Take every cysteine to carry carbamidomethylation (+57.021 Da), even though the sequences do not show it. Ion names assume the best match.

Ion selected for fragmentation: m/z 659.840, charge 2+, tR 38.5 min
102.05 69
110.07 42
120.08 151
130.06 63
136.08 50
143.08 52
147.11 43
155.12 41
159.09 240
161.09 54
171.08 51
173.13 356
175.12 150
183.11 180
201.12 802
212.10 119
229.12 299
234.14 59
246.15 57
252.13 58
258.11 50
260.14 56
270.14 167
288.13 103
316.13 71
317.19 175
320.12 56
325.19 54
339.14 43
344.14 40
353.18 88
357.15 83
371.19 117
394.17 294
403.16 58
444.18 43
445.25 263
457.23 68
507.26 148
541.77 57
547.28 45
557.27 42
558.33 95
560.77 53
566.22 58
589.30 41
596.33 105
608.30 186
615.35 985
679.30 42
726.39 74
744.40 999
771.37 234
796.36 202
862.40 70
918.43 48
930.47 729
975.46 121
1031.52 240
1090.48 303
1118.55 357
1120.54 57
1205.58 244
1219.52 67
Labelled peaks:
| m/z | ion |
|---|---|
| 102.05 | imm. E |
| 143.08 | int. AA |
| 159.09 | imm. W |
| 173.13 | a2 |
| 175.12 | y1 |
| 183.11 | b2-H2O |
| 201.12 | b2 |
| 246.15 | y2 |
| 260.14 | int. TW-CO |
| 270.14 | b3-H2O |
| 288.13 | int. TW |
| 316.13 | int. WE |
| 317.19 | y3 |
| 371.19 | b4-H2O |
| 445.25 | y4 |
| 457.23 | y8-NH3 2+ |
| 507.26 | y9-H2O 2+ |
| 557.27 | b5-H2O |
| 558.33 | y5 |
| 615.35 | y6 |
| 726.39 | y7-H2O |
| 744.40 | y7 |
| 930.47 | y8 |
| 1031.52 | y9 |
| 1118.55 | y10 |
| 1205.58 | y11 |
Call: LSSTWEGIQAAR, probability 99%
Modified residues: none
Chemical formula: C57H91N17O19
Backbone bonds with an ion: 11 of 11
Stretches of unproven order: none

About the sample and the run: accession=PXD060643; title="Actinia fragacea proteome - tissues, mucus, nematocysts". Sampled organism(s): Actinia fragacea. The enzyme used for digestion was trypsin. Which instrument? Q Exactive HF.